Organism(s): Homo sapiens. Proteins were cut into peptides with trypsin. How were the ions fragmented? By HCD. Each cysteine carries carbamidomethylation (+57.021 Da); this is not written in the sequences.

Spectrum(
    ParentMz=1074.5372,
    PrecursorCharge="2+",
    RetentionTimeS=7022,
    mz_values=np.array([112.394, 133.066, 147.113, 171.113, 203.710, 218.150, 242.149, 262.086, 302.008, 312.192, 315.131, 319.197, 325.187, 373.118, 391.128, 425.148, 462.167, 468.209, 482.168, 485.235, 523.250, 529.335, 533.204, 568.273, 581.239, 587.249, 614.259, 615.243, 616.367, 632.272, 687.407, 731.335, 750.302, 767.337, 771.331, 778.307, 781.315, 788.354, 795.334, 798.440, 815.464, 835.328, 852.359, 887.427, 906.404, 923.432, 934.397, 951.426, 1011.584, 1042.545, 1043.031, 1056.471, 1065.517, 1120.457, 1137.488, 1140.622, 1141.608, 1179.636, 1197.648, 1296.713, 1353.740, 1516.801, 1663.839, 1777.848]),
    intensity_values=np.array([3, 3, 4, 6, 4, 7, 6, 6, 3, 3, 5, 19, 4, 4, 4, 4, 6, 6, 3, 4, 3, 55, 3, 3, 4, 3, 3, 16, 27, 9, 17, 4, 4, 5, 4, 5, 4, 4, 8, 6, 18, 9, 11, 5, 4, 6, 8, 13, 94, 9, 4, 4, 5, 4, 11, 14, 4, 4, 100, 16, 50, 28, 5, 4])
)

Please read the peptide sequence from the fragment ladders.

Precursor record: m/z 1074.5372 | charge 2+ | neutral mass 2147.060 Da.

Reading the y ions from the C-terminus, with water plus a proton (19.018) as the start:
y1 147.113: +128.095 = K
y2 218.150: +71.037 = A
y3 319.197: +101.047 = T
y5 529.335: +210.138 = tentatively L/I + P, order unknown
y6 616.367: +87.032 = S
y7 687.407: +71.040 = A
y8 815.464: +128.057 = Q
y10 1011.584: +196.120 = tentatively P + V, order unknown
y11 1140.622: +129.038 = E
y12 1197.648: +57.026 = G
y13 1296.713: +99.065 = V
y14 1353.740: +57.027 = G
y15 1516.801: +163.061 = Y
y16 1663.839: +147.038 = M(+15.99)
From the final y ion to the whole peptide (MH+): 484.23 = a gap (residues unknown)

b ladder, read from the N-terminal end, beginning with a proton (1.007):
b2 171.113: +170.106 = tentatively A + V, or G + L/I, order unknown
b3 242.149: +71.036 = A
b5 485.235: +243.086 = tentatively D + Q, or E + N, or G + W, order unknown
b6 632.272: +147.037 = M(+15.99)
b7 795.334: +163.062 = Y
b8 852.359: +57.025 = G
b9 951.426: +99.067 = V
b? 1137.488: +186.062 = tentatively W, or A + D, or E + G, order unknown

What the steps support is (170.106 Da)A(243.086 Da)M(+15.99)YGVGE(196.120 Da)QAS(210.138 Da)TAK; they leave the rest open.

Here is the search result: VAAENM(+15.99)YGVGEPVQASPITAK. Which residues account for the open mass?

VA accounts for the 170.106 gap (calc. 170.106).
EN accounts for the 243.086 gap (calc. 243.086).
PV accounts for the 196.120 gap (calc. 196.121).
PI accounts for the 210.138 gap (calc. 210.137).
The whole peptide comes to 2147.057 Da, against 2147.060 measured.

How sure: 99%
Annotated peaks: 147.113: y1 | 218.150: y2 | 319.197: y3 | 529.335: y5 | 616.367: y6 | 687.407: y7 | 815.464: y8 | 1011.584: y10 | 1140.622: y11 | 1197.648: y12 | 1296.713: y13 | 1353.740: y14 | 1516.801: y15 | 1663.839: y16 | 171.113: b2 | 242.149: b3 | 485.235: b5 | 632.272: b6 | 795.334: b7 | 852.359: b8 | 951.426: b9 | 1137.488: b11 | 798.440: y8-NH3 | 1179.636: y12-H2O | 468.209: b5-NH3 | 568.273: b6-CH4SO | 614.259: b6-H2O | 615.243: b6-NH3 | 731.335: b7-CH4SO | 778.307: b7-NH3 | 788.354: b8-CH4SO | 835.328: b8-NH3 | 887.427: b9-CH4SO | 934.397: b9-NH3 | 1120.457: b11-NH3 | 767.337: a7 | 923.432: a9 | 262.086: int NM(+15.99) | 312.192: int PIT | 315.131: int AEN | 325.187: int PVQ | 373.118: int ENM(+15.99)-H2O | 391.128: int ENM(+15.99) | 425.148: int NM(+15.99)Y | 462.167: int AENM(+15.99) | 482.168: int NM(+15.99)YG